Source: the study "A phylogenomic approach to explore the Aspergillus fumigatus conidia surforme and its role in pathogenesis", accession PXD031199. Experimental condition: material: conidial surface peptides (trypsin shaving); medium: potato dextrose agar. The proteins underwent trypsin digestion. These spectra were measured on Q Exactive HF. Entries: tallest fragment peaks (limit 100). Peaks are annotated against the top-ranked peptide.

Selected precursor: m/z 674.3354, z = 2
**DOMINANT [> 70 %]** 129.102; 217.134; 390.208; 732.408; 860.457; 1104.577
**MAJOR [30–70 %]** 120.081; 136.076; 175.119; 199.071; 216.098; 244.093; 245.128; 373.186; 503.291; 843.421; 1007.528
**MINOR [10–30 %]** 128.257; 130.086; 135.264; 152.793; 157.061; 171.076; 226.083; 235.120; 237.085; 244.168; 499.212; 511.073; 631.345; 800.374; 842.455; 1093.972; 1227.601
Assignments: {"175.12": "y1", "390.21": "y4", "503.29": "y5", "631.35": "y6", "732.41": "y7", "860.46": "y8", "1007.53": "y9", "1104.58": "y10", "244.09": "b2", "373.19": "y4-17", "842.46": "y8-18", "843.42": "y8-17", "226.08": "b2-18", "216.10": "a2", "217.13": "internal PF-28", "245.13": "internal PF", "120.08": "immonium F"}
Candidates:
1) NEPFQTQIGTGR | 0.99
Calculated mass: 1346.6579 Da; Mass error: -1.2 ppm; Share of listed intensity explained: 67%; Bond coverage: 8 of 11; Protein: FK506-binding protein 1A (fpr1A, Q4WLV6); Residues: 44-55; Observed mass: 1346.656 Da; Order not shown by the fragments: N1-E2, G9-G11